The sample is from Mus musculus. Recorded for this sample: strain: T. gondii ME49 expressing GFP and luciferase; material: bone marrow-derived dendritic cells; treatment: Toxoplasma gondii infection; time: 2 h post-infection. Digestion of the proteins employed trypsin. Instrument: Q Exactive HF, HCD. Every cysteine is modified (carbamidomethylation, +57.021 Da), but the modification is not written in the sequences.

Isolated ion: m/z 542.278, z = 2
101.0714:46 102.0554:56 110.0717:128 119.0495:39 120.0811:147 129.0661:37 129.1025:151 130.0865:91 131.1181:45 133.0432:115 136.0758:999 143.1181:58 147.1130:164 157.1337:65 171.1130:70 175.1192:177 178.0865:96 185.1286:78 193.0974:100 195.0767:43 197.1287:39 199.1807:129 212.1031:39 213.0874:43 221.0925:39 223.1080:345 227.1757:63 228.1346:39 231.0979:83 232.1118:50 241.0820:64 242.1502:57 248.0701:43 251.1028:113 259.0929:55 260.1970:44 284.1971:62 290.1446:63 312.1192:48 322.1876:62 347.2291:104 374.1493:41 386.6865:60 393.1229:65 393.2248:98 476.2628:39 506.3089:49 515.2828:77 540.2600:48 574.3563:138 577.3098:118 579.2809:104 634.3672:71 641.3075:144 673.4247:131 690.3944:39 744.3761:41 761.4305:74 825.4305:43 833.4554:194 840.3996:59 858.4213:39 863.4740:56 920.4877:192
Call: YSCVNLSIK
Confidence: 0.99
Other candidates: none
Modified residues: only the fixed ones | Monoisotopic mass: 1082.5430 Da | Explained intensity: 48% | Cleavages seen: 7 of 8 | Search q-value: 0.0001 | Species: Mus musculus | Residues whose order the peaks leave open: N5-L6
Assigned peaks: 147.1130 -> y(1) +K; 260.1970 -> y(2) +I; 347.2291 -> y(3) +S; 574.3563 -> y(5) +NL; 673.4247 -> y(6) +V; 833.4554 -> y(7) +C; 920.4877 -> y(8) +S; 251.1028 -> b(2) +YS; 129.1025 -> y(1)-H2O; 130.0865 -> y(1)-NH3; 393.1229 -> b(3)-H2O; 223.1080 -> a(2); 228.1346 -> NL internal; 248.0701 -> SC internal; 374.1493 -> CVN internal; 133.0432 -> immonium C(cam); 136.0758 -> immonium Y